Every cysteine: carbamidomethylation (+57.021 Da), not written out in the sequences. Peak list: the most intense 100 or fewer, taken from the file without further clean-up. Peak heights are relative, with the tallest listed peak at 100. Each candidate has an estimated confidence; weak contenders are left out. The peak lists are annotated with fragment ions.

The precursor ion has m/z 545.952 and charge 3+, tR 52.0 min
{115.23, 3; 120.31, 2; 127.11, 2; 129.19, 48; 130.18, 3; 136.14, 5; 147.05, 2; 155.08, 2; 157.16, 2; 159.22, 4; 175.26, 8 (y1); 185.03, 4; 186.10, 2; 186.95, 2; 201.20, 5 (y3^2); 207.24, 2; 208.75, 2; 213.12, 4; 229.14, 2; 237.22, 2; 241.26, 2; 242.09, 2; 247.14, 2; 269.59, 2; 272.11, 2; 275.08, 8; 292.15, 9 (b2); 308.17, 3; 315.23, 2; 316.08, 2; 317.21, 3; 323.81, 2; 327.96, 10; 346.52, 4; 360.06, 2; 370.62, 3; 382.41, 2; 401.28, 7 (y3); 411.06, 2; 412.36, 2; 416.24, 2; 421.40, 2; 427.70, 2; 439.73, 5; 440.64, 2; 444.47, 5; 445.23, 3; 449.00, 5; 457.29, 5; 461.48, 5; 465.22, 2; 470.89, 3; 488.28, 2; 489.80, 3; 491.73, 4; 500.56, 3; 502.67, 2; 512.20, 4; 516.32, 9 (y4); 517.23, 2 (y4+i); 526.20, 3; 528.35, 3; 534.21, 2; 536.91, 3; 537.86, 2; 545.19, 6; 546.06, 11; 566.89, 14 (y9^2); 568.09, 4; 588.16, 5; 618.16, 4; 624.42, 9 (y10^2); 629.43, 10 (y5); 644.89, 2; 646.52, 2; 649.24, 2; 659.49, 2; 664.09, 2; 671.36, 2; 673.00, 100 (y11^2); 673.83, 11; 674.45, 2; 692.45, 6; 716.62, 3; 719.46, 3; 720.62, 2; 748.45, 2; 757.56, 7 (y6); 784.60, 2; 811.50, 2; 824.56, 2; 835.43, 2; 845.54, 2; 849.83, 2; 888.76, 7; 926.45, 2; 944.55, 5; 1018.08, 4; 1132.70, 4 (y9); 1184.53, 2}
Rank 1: YKPDDEMKIDLLR (99%)
Modifications: none
Intensity explained: 37%
Cleavages seen: 8 of 12
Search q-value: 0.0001
Precursor neutral mass: 1634.834 Da
Stretches of unproven order: Y1-K2, D5-M7

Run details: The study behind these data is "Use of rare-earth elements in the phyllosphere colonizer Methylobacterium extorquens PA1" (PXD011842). Sampled organism(s): Methylorubrum extorquens PA1. Sample details: strain: PA1; material: bacterial cells. The digestion used trypsin. The measurements used Orbitrap Fusion as the mass spectrometer and HCD for fragmentation. Fragments were measured at unit resolution, so match them within 0.5 m/z.